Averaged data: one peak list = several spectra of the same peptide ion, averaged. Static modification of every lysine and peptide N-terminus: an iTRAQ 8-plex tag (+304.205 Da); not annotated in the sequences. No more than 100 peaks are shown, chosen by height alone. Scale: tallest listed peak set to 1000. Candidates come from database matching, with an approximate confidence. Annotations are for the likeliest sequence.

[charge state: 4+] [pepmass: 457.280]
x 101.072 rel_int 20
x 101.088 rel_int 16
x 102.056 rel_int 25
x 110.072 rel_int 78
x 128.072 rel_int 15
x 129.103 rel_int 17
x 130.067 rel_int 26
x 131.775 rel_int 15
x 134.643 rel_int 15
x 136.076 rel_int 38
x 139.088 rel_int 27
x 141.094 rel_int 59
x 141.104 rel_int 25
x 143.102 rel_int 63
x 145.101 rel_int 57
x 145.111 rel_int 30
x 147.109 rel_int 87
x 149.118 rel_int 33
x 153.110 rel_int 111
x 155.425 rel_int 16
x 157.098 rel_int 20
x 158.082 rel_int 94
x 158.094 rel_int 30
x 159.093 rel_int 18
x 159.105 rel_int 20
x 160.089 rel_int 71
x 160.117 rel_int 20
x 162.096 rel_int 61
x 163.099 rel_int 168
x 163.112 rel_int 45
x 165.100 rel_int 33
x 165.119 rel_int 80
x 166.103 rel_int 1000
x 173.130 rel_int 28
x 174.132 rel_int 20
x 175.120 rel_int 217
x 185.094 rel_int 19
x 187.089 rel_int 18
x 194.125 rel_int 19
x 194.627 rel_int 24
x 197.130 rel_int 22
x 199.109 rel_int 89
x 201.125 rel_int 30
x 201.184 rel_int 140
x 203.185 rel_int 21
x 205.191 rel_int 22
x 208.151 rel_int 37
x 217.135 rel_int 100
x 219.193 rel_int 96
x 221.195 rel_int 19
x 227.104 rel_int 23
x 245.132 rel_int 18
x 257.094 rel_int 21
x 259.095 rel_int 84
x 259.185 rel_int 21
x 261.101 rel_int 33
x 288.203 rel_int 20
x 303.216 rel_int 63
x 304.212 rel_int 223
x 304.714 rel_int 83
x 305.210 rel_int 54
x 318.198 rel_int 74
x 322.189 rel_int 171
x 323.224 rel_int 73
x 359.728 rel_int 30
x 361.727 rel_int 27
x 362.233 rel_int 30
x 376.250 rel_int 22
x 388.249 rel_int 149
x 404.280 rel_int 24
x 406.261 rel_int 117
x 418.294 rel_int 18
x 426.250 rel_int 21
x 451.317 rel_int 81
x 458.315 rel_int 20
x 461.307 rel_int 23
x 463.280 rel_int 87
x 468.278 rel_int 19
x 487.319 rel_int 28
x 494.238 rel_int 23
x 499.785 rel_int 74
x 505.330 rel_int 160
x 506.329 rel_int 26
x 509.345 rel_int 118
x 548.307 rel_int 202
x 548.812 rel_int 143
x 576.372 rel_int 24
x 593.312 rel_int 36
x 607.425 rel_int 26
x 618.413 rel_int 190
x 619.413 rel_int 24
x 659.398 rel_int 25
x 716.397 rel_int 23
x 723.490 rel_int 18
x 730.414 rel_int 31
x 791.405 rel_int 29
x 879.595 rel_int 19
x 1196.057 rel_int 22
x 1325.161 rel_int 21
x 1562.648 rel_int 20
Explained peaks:
m/z 175.120: y1 +R
m/z 607.425: y2 +K
m/z 304.212: y2++
m/z 361.727: y3++ +N[+0.9840]
m/z 426.250: y4++ +E
m/z 499.785: y5++ +F
m/z 548.307: y6++ +P
m/z 406.261: b1 +T
m/z 505.330: b2 +V
m/z 618.413: b3 +L
m/z 158.094: y1-NH3
m/z 487.319: b2-H2O
m/z 102.056: Imm-E
m/z 305.210: whole tag
m/z 304.714: y2++ isotope
m/z 506.329: b2 isotope
m/z 548.812: y6++ isotope
m/z 619.413: b3 isotope
Best hit: TVLIPFEN[+0.9840]KR
Estimated probability: 99%
Intensity explained: 27%; Bonds covered: 9 of 9; Source protein: Lon protease (lon, P0A9M0); Residues: 733-742; Order not fixed by the main ion series: none

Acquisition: The sample is from Escherichia coli. Fragmentation technique: HCD.